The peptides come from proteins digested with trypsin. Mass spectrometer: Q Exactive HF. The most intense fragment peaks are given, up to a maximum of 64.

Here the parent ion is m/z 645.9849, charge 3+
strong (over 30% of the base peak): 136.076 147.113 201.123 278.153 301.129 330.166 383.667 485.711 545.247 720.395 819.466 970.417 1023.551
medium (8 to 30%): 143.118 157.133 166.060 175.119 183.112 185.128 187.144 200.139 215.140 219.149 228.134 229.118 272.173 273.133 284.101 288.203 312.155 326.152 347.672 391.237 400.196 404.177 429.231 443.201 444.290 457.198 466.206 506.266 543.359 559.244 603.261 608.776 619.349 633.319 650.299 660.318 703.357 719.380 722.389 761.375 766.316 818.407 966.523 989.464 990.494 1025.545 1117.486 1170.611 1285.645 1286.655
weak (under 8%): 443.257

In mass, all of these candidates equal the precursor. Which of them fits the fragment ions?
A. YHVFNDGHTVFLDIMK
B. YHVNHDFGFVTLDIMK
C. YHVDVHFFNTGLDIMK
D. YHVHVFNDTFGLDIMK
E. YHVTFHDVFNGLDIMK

B, i.e. YHVNHDFGFVTLDIMK.

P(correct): 0.99
Peaks accounted for: immonium Y (136.076), y1 (147.113), internal VT-H2O (183.112), internal TL-CO (187.144), internal VT (201.123), internal TL (215.140), internal LD (229.118), a2 (273.133), y2 (278.153), b2 (301.129), internal TLD-H2O (312.155), b5(2+) (326.152), internal TLD (330.166), b6(2+) (383.667), y3 (391.237), b3 (400.196), internal VTLD (429.231), b7(2+) (457.198), internal VNHD (466.206), b8(2+) (485.711), y4 (506.266), b9(2+) (559.244), b10(2+) (608.776), y5 (619.349), b11-H2O(2+) (650.299), y6-NH3 (703.357), y6 (720.395), b6 (766.316), y14(2+) (818.407), y7 (819.466), y8 (966.523), b8 (970.417), y9 (1023.551), b9 (1117.486), y10 (1170.611), y11 (1285.645), y11 13C (1286.655)